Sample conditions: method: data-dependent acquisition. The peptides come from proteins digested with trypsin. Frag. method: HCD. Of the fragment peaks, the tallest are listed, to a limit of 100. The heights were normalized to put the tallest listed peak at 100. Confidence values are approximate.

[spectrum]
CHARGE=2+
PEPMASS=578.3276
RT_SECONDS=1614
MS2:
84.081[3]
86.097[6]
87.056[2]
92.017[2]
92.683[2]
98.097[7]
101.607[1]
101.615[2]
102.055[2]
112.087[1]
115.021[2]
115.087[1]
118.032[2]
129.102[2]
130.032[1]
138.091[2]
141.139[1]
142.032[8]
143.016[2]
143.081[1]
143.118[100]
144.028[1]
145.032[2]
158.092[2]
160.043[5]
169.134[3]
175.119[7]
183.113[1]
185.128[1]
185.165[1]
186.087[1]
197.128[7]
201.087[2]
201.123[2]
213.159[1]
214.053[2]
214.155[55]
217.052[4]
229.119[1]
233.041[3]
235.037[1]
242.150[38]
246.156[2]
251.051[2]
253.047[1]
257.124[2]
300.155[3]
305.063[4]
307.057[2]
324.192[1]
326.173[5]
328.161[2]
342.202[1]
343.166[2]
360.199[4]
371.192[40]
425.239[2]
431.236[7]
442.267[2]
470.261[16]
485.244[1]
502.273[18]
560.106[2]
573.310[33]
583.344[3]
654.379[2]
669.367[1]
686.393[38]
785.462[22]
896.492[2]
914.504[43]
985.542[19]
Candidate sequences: {"(cam)-LAEVLAAANAR": 0.85}
Calculated monoisotopic mass: 1154.6408 Da
Precursor mass error: -0.1 ppm
Neutral mass: 1154.641 Da
Ion assignments:
- y1+, 175.119
- y2+, 246.156
- y3+, 360.199
- y4+, 431.236
- y5+, 502.273
- y6+, 573.310
- y7+, 686.393
- y8+, 785.462
- y9+, 914.504
- y10+, 985.542
- b2+, 242.150
- b3+, 371.192
- b4+, 470.261
- b5+, 583.344
- b6+, 654.379
- y1-NH3+, 158.092
- y5-NH3+, 485.244
- y7-NH3+, 669.367
- y9-H2O+, 896.492
- a1+, 143.118
- a2+, 214.155
- a4+, 442.267
- internal-AA-CO, 115.087
- internal-AA, 143.081
- internal-LA, 185.128
- internal-VL-CO, 185.165
- internal-AN, 186.087
- internal-AE, 201.087
- internal-EV-CO, 201.123
- internal-VL, 213.159
- internal-EV, 229.119
- internal-AAN, 257.124
- internal-AEV, 300.155
- internal-EVL-H2O, 324.192
- internal-AAAN, 328.161
- internal-EVL, 342.202
- imm. L/I, 86.097
- imm. N, 87.056
- imm. E, 102.055
- imm. R-NH3, 112.087